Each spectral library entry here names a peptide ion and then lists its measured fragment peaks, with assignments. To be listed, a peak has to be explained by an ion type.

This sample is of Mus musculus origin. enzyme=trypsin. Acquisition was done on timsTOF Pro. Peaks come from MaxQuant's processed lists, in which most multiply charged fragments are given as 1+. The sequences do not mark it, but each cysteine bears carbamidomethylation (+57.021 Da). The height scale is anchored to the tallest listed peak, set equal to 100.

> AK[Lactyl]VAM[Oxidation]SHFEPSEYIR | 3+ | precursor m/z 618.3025
272.160   5 b2, 371.227   2 b3, 589.304   1 b5, 706.320   5 y11++, 764.394   6 y6, 893.440   2 y7, 1264.597   2 y10, 1482.670   23 y12,
1517.749   7 y13-CH4SO, 1581.740   77 y13, 1781.854   13 y14, 1852.890   100 precursor
Estimated confidence: probable, 90%